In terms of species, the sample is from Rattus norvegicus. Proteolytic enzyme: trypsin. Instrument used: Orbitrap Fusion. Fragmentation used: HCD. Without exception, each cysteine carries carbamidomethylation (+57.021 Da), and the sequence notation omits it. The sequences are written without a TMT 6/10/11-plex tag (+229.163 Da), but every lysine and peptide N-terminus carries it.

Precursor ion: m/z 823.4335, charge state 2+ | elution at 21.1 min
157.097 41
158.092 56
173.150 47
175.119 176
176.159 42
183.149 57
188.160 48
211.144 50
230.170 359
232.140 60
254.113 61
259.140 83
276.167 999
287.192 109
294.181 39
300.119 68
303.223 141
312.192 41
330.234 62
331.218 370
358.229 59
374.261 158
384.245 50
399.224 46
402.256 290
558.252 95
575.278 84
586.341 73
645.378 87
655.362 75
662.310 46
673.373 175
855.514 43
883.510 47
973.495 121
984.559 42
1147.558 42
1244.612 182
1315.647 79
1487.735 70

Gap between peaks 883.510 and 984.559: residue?
The spacing comes out at 101.049. That corresponds to threonine (T), residue mass 101.048.

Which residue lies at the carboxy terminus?
Arginine, symbol R.

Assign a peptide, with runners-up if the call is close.
TAPSSPLTSPSDTR
Conf.: very strong
Other possibilities: none

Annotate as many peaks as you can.
  175.12 y1
  276.17 y2
  575.28 y5
  662.31 y6
  973.50 y9
  1147.56 y11
  1244.61 y12
  1315.65 y13
  331.22 b1
  402.26 b2
  586.34 b4
  673.37 b5
  883.51 b7
  984.56 b8
  158.09 y1-NH3
  259.14 y2-NH3
  558.25 y5-NH3
  384.25 b2-H2O
  655.36 b5-H2O
  303.22 a1
  374.26 a2
  645.38 a5
  855.51 a7
  183.15 int(PL-CO)
  211.14 int(PL)
  294.18 int(PLT-H2O)
  300.12 int(PSD)
  312.19 int(PLT)
  399.22 int(SPLT)
  230.17 intact tag

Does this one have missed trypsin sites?
Zero.

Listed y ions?
y1, y2, y5, y6, y9, y11, y12 and y13.

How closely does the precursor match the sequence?
We calculate m/z 823.4334, so the error is +0.2 ppm.